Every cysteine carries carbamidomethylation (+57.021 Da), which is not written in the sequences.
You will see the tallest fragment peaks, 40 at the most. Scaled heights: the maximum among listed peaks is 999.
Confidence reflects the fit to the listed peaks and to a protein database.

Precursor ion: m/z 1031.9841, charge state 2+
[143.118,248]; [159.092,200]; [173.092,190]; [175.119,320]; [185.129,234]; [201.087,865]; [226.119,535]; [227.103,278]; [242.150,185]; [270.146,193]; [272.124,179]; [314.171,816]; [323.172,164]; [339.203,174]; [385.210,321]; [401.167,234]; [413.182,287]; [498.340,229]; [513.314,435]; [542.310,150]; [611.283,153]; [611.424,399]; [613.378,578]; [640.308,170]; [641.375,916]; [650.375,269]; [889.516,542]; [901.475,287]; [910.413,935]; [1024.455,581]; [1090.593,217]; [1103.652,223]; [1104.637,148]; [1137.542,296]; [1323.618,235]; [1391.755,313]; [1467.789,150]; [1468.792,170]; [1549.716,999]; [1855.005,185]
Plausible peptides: {"AEIAEPEWINPMADYWK": "very strong"}
Calculated monoisotopic mass: 2061.9506 Da | Bonds covered: 9 of 16 | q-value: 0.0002 | Residues whose order the peaks leave open: A1-E2, P6-E7, P11-A13, D14-K17
Interpreted peaks: 159.092 [imm(W)], 173.092 [a2], 201.087 [b2], 314.171 [b3], 385.210 [b4], 413.182 [int. PEW], 611.283 [y4], 640.308 [int. PEWIN], 910.413 [y7], 1024.455 [y8], 1137.542 [y9], 1323.618 [y10], 1549.716 [y12]

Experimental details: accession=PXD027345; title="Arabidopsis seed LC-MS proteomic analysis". Sample source (organism): Arabidopsis thaliana. The sample: strain: Columbia-0; material: germinating seeds; genotype: wild type; extract: total protein, chloroform/methanol precipitation, tryptic digest. Protease used: trypsin. Setup: Q Exactive HF, HCD.